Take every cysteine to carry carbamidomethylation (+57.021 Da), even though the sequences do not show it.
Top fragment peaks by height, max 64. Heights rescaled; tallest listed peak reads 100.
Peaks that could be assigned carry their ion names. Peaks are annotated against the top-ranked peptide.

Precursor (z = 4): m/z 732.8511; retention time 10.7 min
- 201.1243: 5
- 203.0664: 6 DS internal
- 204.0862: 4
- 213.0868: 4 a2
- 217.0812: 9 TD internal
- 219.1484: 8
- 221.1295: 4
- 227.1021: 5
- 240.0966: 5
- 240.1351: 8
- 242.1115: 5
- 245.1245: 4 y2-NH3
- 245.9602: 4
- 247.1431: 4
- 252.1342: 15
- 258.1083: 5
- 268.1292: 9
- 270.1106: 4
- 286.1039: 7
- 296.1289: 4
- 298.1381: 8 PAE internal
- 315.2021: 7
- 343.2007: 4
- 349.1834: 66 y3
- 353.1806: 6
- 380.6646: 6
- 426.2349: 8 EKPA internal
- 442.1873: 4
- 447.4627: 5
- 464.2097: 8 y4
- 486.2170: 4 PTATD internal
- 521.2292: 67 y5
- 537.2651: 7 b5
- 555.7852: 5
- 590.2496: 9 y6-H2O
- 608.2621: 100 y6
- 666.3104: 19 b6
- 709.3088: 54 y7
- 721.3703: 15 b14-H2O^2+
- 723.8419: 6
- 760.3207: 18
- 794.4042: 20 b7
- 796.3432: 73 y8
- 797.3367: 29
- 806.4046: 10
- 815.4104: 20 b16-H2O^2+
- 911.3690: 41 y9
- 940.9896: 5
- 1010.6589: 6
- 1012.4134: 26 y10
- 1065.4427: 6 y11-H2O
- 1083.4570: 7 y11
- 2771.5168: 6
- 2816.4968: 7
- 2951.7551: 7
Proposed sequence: [Gln->pyro-Glu]-QEKPAEKPAETPVATSPTATDSTSGDSSR
How sure: probable, 90%
PTMs: cyclisation to pyroglutamate on the N-terminus
Backbone bonds with an ion: 12 of 28
Source protein: UV excision repair protein RAD23 homolog B (RAD23B, P54727)
Species: Homo sapiens
Neutral mass: 2927.375 Da
Stretches of unproven order: Q1-A5, P8-T18, S27-R29

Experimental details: This sample is of Homo sapiens origin. Sample conditions: method: SILAC-SPROX, Q Exactive; silac mixed cell lines: MCF-7 and MDA-MB-231. Proteolytic enzyme: trypsin. MS/MS fragmentation: HCD.